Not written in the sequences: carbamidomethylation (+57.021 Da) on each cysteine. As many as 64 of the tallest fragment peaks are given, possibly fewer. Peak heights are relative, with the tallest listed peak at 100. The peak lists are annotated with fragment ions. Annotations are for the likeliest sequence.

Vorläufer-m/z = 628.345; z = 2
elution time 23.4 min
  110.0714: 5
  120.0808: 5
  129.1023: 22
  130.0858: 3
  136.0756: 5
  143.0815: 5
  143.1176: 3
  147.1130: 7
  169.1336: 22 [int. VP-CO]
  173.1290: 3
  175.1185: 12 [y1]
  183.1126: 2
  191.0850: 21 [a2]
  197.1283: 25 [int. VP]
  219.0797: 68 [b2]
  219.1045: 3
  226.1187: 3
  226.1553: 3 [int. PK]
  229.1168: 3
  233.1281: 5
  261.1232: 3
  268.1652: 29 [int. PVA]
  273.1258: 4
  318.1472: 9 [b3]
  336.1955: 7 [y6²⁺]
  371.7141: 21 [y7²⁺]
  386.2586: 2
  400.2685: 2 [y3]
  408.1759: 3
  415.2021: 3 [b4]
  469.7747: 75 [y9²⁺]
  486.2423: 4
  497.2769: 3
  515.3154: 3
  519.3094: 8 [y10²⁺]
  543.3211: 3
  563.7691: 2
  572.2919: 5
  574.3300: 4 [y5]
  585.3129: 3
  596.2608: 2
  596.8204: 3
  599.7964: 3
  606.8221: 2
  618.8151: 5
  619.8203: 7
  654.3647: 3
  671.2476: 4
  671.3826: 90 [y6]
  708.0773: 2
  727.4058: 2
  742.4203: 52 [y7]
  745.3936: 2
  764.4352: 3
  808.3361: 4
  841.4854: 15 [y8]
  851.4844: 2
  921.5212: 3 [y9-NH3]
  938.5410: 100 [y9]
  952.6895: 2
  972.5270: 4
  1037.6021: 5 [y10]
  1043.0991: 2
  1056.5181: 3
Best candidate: SMVPVAPSSPKR
Reliability: firm, 99%
Modifications: none
Calculated mass: 1254.6754 Da
Share of listed intensity explained: 78%
Bonds covered: 8 of 11
Precursor neutral mass: 1254.675 Da
Order not shown by the fragments: S1-M2, P10-K11

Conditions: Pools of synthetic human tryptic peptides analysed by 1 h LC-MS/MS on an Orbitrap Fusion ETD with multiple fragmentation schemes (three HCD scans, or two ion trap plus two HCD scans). Recorded for this sample: run type: standard. Dissociation method: HCD. The sample consists of synthetic peptides.